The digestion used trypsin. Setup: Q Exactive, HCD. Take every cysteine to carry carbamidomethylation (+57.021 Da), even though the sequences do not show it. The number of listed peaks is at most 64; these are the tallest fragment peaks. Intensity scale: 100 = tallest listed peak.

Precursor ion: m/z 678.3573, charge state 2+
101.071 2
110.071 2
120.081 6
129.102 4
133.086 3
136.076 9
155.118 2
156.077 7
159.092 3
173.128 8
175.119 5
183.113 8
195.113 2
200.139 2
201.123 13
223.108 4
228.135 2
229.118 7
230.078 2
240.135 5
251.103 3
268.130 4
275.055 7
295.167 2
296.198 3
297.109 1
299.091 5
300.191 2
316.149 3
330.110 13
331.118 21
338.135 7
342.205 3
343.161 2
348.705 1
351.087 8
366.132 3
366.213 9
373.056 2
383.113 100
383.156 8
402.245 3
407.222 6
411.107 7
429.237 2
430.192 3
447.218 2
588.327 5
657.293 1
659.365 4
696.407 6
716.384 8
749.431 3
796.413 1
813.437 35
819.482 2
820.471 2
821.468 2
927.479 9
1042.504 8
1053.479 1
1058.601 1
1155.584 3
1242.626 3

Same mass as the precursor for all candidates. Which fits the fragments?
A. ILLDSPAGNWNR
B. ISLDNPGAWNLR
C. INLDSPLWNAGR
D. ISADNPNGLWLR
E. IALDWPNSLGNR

B, i.e. ISLDNPGAWNLR. For the b and y ions, the match counts are 2 for A, 13 for B, 6 for C, 4 for D and 2 for E.

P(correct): 99%
Annotated peaks: {"159.092": "W immonium", "173.128": "a2", "175.119": "y1", "183.113": "b2-H2O", "201.123": "b2", "296.198": "b3-H2O", "316.149": "SLD internal", "343.161": "LDN internal", "402.245": "y3", "407.222": "y7++", "429.237": "b4", "430.192": "SLDN internal", "588.327": "y4", "659.365": "y5", "716.384": "y6", "796.413": "y7-NH3", "813.437": "y7", "927.479": "y8", "1042.504": "y9", "1155.584": "y10", "1242.626": "y11"}